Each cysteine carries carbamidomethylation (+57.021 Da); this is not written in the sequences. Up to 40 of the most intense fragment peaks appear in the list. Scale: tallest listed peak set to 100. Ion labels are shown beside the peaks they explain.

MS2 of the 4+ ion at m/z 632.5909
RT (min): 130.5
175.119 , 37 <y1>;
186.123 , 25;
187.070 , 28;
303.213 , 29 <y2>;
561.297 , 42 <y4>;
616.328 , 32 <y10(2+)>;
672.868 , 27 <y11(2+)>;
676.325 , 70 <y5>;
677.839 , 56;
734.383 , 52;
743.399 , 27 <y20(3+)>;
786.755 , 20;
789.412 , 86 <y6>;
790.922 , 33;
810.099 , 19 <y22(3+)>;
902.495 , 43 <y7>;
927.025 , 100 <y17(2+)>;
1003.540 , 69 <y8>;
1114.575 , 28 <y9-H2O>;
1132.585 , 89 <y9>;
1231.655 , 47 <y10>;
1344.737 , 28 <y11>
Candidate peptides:
1. VAESCKPGAGLLLVETLLDEEKR - 0.99
Modifications: only the fixed ones; Elemental formula: C109H187N29O37S; Calculated mass: 2526.3363 Da; Matched intensity: 78%; Bond coverage: 13 of 22; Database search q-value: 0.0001; Taxon: Homo sapiens; Measured neutral mass: 2526.334 Da; Residues the ladder does not order: A2-E3, S4-K6, P7-L12

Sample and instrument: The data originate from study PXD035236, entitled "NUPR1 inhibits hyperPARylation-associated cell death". The biological material was derived from Homo sapiens. The sample: strain: MiaPaCa-2; material: cell lysate immunoprecipitate; genotype: GFP-NUPR1 overexpression; treatment: glucose starvation; time: 24 h; extract: anti-GFP immunoprecipitation (GFP-Trap). Enzyme used for proteolysis: trypsin. Recorded with HCD fragmentation (instrument: Q Exactive Plus).